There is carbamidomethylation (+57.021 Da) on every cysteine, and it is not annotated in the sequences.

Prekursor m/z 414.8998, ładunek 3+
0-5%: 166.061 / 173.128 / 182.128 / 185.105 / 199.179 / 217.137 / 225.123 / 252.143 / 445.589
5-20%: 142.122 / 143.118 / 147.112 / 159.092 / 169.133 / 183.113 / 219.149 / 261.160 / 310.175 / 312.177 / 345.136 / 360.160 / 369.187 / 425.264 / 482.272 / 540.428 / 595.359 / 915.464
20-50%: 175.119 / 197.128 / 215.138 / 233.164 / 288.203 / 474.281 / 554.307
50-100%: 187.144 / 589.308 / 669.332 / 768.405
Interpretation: TILFVDEIHR
P(correct): 99%
Next best: none in contention
PTMs: none | Theoretical neutral mass: 1241.6768 Da | Matched intensity: 60% | Protein match: Replication-associated recombination protein A (B9G79_14165, A0A1Z3NDH5) | Position in protein: 109-118
Peak annotations: 175.119 [y1], 187.144 [a2], 197.128 [b2-H2O], 215.138 [b2], 233.164 [int LF-CO], 261.160 [int LF], 312.177 [y2], 425.264 [y3], 554.307 [y4], 669.332 [y5], 768.405 [y6], 915.464 [y7]

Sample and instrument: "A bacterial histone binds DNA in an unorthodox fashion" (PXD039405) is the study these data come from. The sample: organism: Bdellovibrio bacteriovorus; material: cells; extract: whole cell extract; method: Q Exactive, HCD, 120 min gradient. Digest: trypsin. Fragmentation mode: HCD.